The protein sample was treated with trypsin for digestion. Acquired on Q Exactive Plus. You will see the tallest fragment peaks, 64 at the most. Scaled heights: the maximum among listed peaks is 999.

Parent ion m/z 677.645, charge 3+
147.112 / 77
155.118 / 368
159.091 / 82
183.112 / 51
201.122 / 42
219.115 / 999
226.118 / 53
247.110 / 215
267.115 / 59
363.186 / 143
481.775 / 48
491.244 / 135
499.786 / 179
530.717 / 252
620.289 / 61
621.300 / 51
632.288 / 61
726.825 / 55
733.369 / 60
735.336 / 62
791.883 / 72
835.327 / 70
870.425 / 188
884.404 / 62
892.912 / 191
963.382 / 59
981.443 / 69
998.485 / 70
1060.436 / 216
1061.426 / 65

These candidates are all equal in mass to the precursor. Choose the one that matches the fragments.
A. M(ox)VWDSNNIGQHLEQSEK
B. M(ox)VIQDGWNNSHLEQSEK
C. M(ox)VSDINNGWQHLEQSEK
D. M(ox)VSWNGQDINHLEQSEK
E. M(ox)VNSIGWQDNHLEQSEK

(C)

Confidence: 99%
Explained peaks: 219.115 = a2, 247.110 = b2, 892.912 = y15^2, 870.425 = y7, 363.186 = y3, 491.244 = y4, 159.091 = imm(W), 147.112 = y1, 791.883 = y13^2, 998.485 = y8, 735.336 = y12^2, 884.404 = y15-NH3^2, 620.289 = y5, 733.369 = y6, 726.825 = y12-NH3^2, 183.112 = b2-CH4SO, 621.300 = y10^2